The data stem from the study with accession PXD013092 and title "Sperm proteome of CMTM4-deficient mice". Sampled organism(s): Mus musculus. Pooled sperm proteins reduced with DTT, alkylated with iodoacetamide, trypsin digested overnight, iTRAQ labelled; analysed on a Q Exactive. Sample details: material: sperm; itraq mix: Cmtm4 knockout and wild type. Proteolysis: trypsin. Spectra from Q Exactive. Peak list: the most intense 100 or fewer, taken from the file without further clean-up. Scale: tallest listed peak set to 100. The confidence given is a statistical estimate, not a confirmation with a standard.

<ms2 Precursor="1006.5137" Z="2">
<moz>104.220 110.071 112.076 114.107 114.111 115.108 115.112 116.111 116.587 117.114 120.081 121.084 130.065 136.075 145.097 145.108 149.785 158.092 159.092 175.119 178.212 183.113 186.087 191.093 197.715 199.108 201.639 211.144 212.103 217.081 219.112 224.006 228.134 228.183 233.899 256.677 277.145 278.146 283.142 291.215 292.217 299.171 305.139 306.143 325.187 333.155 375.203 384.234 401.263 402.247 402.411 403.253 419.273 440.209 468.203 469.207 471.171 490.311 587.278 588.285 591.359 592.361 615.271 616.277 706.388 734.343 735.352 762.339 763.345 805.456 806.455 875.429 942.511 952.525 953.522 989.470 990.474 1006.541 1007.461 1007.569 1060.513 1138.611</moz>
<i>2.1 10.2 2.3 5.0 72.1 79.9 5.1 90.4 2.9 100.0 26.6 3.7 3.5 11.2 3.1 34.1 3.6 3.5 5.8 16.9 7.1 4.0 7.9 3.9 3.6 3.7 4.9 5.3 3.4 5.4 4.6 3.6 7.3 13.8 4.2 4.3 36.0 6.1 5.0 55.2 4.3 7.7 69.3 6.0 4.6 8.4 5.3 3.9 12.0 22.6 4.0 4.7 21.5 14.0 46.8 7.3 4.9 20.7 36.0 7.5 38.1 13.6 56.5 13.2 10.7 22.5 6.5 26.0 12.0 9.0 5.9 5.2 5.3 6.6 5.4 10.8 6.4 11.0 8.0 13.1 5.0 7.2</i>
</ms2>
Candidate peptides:
1) (+144.10)-C(+57.02)YFFLNAFVDTAQK(+144.10) (prob. 0.99)
Precursor mass error: +0.6 ppm
Share of listed intensity explained: 86%
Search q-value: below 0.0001
Source protein: Bleomycin hydrolase (Blmh, Q8R016)
Protein's organism: Mus musculus
Explained peaks:
  114.107 reporter ion
  114.111 reporter ion
  115.108 reporter ion
  115.112 reporter ion
  116.111 reporter ion
  117.114 reporter ion
  120.081 imm. F
  121.084 imm. F iso1
  136.075 imm. Y
  145.108 tag ion
  158.092 int. NA-28
  186.087 int. NA
  217.081 int. DT
  219.112 int. AF
  228.134 int. LN
  277.145 a1
  278.146 a1 iso1
  291.215 y1
  292.217 y1 iso1
  299.171 int. LNA
  305.139 b1
  306.143 b1 iso1
  333.155 int. NAF
  375.203 int. FLN
  401.263 y2-18
  402.247 y2-17
  403.253 y2-17 iso1
  419.273 y2
  440.209 a2
  468.203 b2
  469.207 b2 iso1
  490.311 y3
  587.278 a3
  588.285 a3 iso1
  591.359 y4
  592.361 y4 iso1
  615.271 b3
  616.277 b3 iso1
  706.388 y5
  734.343 a4
  735.352 a4 iso1
  762.339 b4
  763.345 b4 iso1
  805.456 y6
  806.455 y6 iso1
  875.429 b5
  952.525 y7
  953.522 y7 iso1
  989.470 b6
  990.474 b6 iso1
  1060.513 b7